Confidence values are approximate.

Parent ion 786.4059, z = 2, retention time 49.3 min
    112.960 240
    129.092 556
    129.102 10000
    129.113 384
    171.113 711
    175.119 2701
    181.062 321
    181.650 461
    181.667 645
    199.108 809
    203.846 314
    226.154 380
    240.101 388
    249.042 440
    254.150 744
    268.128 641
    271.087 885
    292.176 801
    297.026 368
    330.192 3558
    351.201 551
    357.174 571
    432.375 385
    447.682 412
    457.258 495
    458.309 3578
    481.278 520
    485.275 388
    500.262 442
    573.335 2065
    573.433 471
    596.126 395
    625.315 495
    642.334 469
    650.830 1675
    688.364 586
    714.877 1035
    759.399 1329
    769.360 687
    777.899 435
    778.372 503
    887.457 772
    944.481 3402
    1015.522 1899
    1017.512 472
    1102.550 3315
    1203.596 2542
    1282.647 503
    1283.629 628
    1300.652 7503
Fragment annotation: [(175.12, "y1 +R"), (458.31, "y4 +ALV"), (573.34, "y5 +D"), (688.36, "y6 +D"), (759.40, "y7 +A"), (887.46, "y8 +Q"), (944.48, "y9 +G"), (1015.52, "y10 +A"), (1102.55, "y11 +S"), (1203.60, "y12 +T"), (1300.65, "y13 +P"), (650.83, "y13²⁺"), (714.88, "y14²⁺ +K"), (1282.65, "y13-H2O"), (1283.63, "y13-NH3"), (254.15, "b2-H2O"), (351.20, "b3-H2O"), (777.90, "precursor-NH3²⁺"), (171.11, "PT-CO internal"), (199.11, "PT internal"), (226.15, "KP internal"), (129.11, "immonium R")]
Plausible peptides:
* (+42.01)-TKPTSAGQADDALVR - 0.99
Molecular formula: C65H110N20O25
Theoretical neutral mass: 1570.7951 Da
Intensity explained: 59%
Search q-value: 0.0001
Order not fixed by the main ion series: A12-V14

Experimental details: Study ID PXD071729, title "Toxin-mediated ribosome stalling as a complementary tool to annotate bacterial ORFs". Species sampled: Mycobacterium tuberculosis H37Rv. Protease used: trypsin. The mass spectrometer was Orbitrap Eclipse.